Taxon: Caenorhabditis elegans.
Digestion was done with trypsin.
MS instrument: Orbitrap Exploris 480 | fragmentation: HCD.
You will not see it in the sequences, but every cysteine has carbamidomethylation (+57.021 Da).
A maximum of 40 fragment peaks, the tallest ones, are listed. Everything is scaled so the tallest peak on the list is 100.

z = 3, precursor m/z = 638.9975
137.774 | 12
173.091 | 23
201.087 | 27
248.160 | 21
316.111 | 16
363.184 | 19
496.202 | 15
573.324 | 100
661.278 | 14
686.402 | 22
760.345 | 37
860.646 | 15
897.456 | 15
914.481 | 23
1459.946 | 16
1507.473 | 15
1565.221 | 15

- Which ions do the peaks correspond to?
  y2 +TK (248.160), y3 +D (363.184), y5 +PL (573.324), y6 +I (686.402), y8 +NN (914.481), b2 +AE (201.087), b3 +D (316.111), b6 +PTF (661.278), b7 +V (760.345), y8-NH3 (897.456), b5-H2O (496.202), a2 (173.091)

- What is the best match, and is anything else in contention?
  AEDPTFVLQNNIPLDTK (prob. 99%)

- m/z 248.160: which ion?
  That's y2 at m/z 248.160, in other words the last 2 residues (TK), charge 1+.

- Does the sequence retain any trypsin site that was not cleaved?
  Zero.